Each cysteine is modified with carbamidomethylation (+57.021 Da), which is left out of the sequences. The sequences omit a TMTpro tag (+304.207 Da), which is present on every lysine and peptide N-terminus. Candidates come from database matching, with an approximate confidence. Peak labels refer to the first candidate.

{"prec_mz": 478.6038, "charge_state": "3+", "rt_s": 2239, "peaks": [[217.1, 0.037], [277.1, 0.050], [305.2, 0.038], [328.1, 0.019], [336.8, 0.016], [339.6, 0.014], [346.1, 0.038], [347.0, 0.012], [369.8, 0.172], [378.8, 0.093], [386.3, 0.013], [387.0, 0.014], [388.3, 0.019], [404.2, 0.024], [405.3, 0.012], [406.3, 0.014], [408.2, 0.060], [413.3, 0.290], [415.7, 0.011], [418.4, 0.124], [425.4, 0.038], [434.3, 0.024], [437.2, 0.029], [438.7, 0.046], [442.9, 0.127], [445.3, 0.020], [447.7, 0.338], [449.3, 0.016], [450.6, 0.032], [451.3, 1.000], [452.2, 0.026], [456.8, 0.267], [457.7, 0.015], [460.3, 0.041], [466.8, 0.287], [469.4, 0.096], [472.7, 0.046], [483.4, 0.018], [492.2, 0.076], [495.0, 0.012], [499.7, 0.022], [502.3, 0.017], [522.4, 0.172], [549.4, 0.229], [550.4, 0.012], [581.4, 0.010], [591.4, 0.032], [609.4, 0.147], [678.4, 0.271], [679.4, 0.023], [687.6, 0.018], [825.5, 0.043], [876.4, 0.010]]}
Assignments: 451.3 (y1), 522.4 (y2), 609.4 (y3), 305.2 (y3^2), 378.8 (y4^2), 418.4 (b1), 549.4 (b2), 678.4 (b3), 825.5 (b4), 413.3 (b4^2), 456.8 (b5^2), 492.2 (b6^2), 591.4 (y3-H2O), 369.8 (y4-H2O^2), 404.2 (b4-H2O^2), 447.7 (b5-H2O^2), 472.7 (p-H2O^3), 452.2 (y1 iso1), 550.4 (b2 iso1), 679.4 (b3 iso1)
Likeliest peptide: IMEM[Oxidation]SAK - 99%
Mass error: -1.3 ppm
Matched intensity: 74%
Backbone bonds with an ion: 6 of 6
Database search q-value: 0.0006
Protein's organism: Homo sapiens
Precursor neutral mass: 1432.790 Da

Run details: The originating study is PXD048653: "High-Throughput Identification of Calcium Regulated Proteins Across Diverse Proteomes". Sample: Homo sapiens. Recorded for this sample: strain: HEK293T; material: cell lysate, soluble fraction after heating; treatment: thermal gradient 42-62 °C (PISA); fraction: 2. Digestion enzyme: trypsin. Instrument = Orbitrap Eclipse; fragmentation = CID. Low-resolution MS/MS; allow 0.5 m/z on fragment masses.